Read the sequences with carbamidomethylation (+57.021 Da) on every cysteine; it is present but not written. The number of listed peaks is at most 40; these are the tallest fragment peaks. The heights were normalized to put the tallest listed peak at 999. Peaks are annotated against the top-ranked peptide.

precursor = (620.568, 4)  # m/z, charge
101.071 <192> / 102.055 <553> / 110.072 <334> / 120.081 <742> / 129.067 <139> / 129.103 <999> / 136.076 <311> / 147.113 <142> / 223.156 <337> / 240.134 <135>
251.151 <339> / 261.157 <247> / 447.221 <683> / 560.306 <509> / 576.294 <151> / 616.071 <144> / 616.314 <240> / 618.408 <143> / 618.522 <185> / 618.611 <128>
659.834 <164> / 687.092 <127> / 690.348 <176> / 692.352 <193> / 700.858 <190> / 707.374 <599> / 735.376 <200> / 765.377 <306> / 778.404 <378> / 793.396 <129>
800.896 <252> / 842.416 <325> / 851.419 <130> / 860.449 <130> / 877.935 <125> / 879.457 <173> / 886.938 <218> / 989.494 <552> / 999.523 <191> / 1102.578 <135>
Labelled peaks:
m/z 147.113: y1
m/z 261.157: y2
m/z 447.221: y4
m/z 560.306: y5
m/z 707.374: y6
m/z 778.404: y7
m/z 879.457: y8
m/z 999.523: b10
m/z 700.858: b14++
m/z 765.377: b15++
m/z 800.896: b16++
m/z 851.419: b17++
m/z 886.938: b18++
m/z 129.103: y1-H2O
m/z 690.348: y6-NH3
m/z 240.134: b2-NH3
m/z 842.416: b17-H2O++
m/z 877.935: b18-H2O++
m/z 616.314: prec-NH3++++
m/z 101.071: imm(Q)
m/z 102.055: imm(E)
m/z 120.081: imm(F)
Potential peptides:
- KQSGPASTEIKSADEATAFIGENK	90%
Modified residues: none | Formula: C105H171N29O40 | Monoisotopic mass: 2478.2238 Da | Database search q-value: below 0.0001 | Neutral mass: 2478.243 Da | Order not fixed by the main ion series: K1-I10, K11-D14, G21-E22

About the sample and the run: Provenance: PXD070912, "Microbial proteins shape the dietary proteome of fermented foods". The sample: material: tempeh; extract: SDS lysate, S-Trap tryptic peptides. The protease used was trypsin. Instrument: Orbitrap Exploris 480, HCD.